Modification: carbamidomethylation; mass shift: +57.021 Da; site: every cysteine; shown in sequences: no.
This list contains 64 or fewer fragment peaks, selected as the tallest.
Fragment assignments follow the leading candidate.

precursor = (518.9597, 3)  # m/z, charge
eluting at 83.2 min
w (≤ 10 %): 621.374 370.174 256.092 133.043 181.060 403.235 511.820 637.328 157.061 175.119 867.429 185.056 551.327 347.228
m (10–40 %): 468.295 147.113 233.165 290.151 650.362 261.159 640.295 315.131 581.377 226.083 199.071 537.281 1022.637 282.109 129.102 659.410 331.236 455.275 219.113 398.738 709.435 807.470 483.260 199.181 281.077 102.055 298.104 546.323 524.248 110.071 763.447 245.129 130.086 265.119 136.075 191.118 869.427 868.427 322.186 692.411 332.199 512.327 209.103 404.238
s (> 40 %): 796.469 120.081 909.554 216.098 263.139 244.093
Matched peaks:
147.113: y1 +K
331.236: y3 +AI
468.295: y4 +H
581.377: y5 +I
709.435: y6 +Q
796.469: y7 +S
398.738: y7++
909.554: y8 +L
455.275: y8++
1022.637: y9 +L
511.820: y9++
244.093: b2 +NE
315.131: b3 +A
129.102: y1-H2O
130.086: y1-NH3
692.411: y6-NH3
226.083: b2-H2O
298.104: b3-NH3
216.098: a2
191.118: int(AF-CO)
209.103: int(HA)
219.113: int(AF)
233.165: int(FL-CO)
261.159: int(FL)
290.151: int(AAF)
322.186: int(IHA)
332.199: int(AFL)
403.235: int(AAFL)
102.055: imm(E)
110.071: imm(H)
120.081: imm(F)
Best match: NEAAFLLSQIHAIK
How sure: 99%
Not ruled out: none found
Elemental formula: C71H115N19O20; Precursor mass error: +0.4 ppm; Intensity explained: 63%; From protein: Formin FRM2 (FRM2, A0A125YM16); Measured neutral mass: 1553.857 Da; Order taken from the database: N1-E2, A4-F5, A12-I13

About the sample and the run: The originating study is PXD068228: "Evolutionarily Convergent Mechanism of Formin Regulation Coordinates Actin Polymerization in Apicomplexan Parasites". Source species: Toxoplasma gondii ME49. Recorded for this sample: strain: ME49; extract: in-gel tryptic digest. The protein sample was treated with trypsin for digestion. The mass spectrometer used for acquisition was Orbitrap Eclipse.